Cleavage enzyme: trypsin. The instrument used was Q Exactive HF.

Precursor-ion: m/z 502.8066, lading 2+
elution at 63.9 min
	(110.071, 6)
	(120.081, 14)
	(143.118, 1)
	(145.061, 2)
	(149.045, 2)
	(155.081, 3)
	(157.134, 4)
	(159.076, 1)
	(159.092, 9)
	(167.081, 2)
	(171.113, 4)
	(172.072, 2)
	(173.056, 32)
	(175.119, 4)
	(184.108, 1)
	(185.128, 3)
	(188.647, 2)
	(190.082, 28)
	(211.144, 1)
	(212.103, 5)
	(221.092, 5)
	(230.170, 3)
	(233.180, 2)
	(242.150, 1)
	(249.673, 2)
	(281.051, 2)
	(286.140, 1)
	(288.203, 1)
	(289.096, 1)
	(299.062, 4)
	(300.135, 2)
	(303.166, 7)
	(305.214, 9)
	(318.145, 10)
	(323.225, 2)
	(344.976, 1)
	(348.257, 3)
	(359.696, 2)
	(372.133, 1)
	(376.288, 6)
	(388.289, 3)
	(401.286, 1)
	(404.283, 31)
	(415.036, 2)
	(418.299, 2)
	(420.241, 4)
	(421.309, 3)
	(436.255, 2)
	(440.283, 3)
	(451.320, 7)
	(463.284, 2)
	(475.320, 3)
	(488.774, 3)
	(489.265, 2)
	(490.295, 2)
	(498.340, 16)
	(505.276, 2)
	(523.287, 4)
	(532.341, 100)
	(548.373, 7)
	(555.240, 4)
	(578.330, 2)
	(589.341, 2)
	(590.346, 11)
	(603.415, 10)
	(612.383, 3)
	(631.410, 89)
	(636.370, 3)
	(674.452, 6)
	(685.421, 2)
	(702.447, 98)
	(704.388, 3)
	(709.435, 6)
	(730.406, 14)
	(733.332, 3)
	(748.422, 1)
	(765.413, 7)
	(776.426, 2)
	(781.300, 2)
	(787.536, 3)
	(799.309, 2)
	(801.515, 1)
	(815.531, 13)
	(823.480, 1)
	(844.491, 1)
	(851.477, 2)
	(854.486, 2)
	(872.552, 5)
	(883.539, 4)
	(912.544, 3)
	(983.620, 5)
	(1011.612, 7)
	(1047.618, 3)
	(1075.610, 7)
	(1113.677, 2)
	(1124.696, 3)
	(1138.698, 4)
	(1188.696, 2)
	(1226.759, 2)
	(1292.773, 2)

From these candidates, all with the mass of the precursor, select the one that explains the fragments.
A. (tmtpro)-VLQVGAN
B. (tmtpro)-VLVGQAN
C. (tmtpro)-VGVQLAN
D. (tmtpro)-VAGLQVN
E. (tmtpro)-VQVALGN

(tmtpro)-VQVALGN, candidate E. Matched b and y ions per candidate: 3 for A, 3 for B, 3 for C, 4 for D and 8 for E.

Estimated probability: 0.98
Peak assignments: [(532.34, "b2"), (702.45, "b4"), (631.41, "b3"), (173.06, "y2-NH3"), (404.28, "b1"), (190.08, "y2"), (815.53, "b5"), (603.42, "a3"), (305.21, "cleaved tag"), (303.17, "y3"), (376.29, "a1"), (674.45, "a4"), (872.55, "b6"), (157.13, "internal AL-CO"), (171.11, "internal VA"), (787.54, "a5"), (185.13, "internal AL"), (172.07, "y2-H2O"), (685.42, "b4-NH3"), (286.14, "y3-NH3"), (242.15, "internal ALG"), (143.12, "internal VA-CO")]